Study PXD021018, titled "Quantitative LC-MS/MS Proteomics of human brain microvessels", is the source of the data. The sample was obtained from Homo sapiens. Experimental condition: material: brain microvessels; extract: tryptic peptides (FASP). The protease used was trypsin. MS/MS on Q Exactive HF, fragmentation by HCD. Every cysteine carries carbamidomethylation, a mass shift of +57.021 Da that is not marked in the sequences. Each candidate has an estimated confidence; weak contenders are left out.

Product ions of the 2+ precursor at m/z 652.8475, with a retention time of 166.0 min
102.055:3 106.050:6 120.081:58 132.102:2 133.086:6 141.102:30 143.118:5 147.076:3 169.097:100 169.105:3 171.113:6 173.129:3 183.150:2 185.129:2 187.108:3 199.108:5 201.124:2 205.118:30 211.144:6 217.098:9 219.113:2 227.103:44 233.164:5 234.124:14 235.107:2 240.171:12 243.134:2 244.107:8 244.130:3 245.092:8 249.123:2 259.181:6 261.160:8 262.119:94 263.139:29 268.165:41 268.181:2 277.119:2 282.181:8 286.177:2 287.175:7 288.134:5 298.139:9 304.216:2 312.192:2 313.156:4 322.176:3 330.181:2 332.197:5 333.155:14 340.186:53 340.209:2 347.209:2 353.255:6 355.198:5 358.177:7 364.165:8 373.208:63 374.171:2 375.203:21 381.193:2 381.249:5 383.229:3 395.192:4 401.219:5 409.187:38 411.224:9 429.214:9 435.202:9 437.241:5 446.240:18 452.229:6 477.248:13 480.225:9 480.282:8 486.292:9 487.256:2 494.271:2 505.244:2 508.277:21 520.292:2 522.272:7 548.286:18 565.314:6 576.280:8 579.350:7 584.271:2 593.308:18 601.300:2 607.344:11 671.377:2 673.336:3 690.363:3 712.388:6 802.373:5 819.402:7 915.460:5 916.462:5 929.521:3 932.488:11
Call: FNFLAPELPAVS (very strong)
Modified residues: none
Molecular formula: C63H93N13O17
Monoisotopic mass: 1303.6812 Da
Error: -0.6 ppm
Bonds covered: 9 of 11
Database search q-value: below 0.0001
Taxon: Homo sapiens
Cleavage: one end was not made by the enzyme
Stretches of unproven order: F1-N2, P9-A10
Ions assigned:
y1: 106.050
y2: 205.118
y4: 373.208
y5: 486.292
y7: 712.388
b2: 262.119
b3: 409.187
b4: 522.272
b5: 593.308
b6: 690.363
b7: 819.402
b8: 932.488
y2-H2O: 187.108
y4-H2O: 355.198
b2-H2O: 244.107
b2-NH3: 245.092
b4-NH3: 505.244
b5-NH3: 576.280
b6-NH3: 673.336
b7-NH3: 802.373
b8-NH3: 915.460
a2: 234.124
a3: 381.193
a5: 565.314
PAV internal: 268.165
LAP internal: 282.181
APE internal: 298.139
PEL-H2O internal: 322.176
FLA internal: 332.197
PEL internal: 340.186
NFL internal: 375.203
LPAV internal: 381.249
LAPE internal: 411.224
PELP internal: 437.241
NFLA internal: 446.240
PELPA internal: 508.277
PELPAV internal: 607.344
imm(E): 102.055
imm(F): 120.081
b8-NH3 13C: 916.462